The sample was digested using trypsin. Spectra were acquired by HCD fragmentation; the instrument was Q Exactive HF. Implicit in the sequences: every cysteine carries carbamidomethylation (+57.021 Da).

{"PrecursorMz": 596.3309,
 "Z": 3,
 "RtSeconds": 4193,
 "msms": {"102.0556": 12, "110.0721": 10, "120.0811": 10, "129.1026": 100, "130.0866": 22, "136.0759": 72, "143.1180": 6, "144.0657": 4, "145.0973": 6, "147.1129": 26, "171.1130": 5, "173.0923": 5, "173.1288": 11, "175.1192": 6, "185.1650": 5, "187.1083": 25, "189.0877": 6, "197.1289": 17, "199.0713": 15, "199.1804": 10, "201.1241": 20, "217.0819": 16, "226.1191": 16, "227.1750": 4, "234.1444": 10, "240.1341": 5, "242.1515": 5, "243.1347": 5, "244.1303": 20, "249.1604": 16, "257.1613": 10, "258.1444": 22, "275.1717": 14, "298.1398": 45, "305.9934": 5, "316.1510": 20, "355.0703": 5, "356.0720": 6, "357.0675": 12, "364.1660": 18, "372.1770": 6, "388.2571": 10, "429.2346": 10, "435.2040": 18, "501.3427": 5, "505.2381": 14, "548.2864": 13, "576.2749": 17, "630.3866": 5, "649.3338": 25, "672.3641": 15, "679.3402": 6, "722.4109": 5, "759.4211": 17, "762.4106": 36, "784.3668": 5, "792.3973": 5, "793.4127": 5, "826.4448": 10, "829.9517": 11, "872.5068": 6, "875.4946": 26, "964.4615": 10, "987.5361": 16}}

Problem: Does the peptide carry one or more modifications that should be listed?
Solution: Modifications to report: none.

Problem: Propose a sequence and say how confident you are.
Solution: KDTVLDKDIEELIQK
Assignment confidence: 0.99

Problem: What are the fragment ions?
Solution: y1 (147.1129), y2 (275.1717), y3 (388.2571), y4 (501.3427), y5 (630.3866), y6 (759.4211), y7 (872.5068), y8 (987.5361), y14^2 (829.9517), b2 (244.1303), b3^2 (173.0923), b6 (672.3641), y1-18 (129.1026), y1-17 (130.0866), y2-18 (257.1613), y2-17 (258.1444), b2-18 (226.1191), internal DTV-18 (298.1398), internal DTV (316.1510), internal IEE (372.1770), internal DTVL (429.2346), immonium E (102.0556)

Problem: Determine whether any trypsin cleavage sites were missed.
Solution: 2: after K1 and K7.

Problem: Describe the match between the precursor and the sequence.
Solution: m/z calculated: 596.3314. Resulting error: -0.9 ppm.